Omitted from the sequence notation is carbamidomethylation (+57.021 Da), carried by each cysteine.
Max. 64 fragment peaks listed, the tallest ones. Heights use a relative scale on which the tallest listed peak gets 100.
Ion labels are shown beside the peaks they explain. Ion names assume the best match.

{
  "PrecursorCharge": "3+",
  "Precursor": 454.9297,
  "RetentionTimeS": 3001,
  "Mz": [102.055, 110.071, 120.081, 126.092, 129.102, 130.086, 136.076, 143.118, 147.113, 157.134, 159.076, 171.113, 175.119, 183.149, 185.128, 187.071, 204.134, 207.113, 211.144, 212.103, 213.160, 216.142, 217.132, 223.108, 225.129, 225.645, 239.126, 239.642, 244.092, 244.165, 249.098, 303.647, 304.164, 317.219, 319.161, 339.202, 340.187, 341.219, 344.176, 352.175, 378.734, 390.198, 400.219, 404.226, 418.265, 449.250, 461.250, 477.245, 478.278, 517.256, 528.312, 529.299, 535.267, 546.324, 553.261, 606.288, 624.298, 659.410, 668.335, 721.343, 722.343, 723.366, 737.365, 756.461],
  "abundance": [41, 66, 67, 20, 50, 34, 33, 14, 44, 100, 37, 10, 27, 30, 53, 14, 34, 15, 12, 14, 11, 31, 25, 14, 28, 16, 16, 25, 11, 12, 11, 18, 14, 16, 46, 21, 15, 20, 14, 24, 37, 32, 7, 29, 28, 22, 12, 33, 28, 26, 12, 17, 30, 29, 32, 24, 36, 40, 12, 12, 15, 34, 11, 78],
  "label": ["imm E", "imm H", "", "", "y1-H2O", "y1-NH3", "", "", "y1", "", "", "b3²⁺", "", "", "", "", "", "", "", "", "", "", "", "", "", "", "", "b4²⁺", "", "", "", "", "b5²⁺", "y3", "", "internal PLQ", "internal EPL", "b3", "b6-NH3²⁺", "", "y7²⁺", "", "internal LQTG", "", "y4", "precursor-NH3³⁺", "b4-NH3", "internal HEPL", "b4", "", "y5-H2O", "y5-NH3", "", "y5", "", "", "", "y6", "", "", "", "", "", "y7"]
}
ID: [+26.0157]-KSVHEPLQTGLK (very likely)
Modified residues: an acetaldehyde adduct on the N-terminus | Monoisotopic mass: 1361.7667 Da | Mass error: +0.4 ppm | Matched intensity: 41% | Bond coverage: 8 of 11 | Protein match: ATP synthase subunit alpha (atpA, B9L7Y5) | Position in protein: 137-148 | Observed mass: 1361.767 Da

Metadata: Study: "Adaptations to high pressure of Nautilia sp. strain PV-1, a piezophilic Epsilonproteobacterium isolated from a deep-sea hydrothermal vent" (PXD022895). The sample derives from Nautilia sp. PV-1. Experimental condition: strain: PV-1; material: cells; genome: NZ_CP026530. The digestion used trypsin. The mass spectrometer was Q Exactive HF.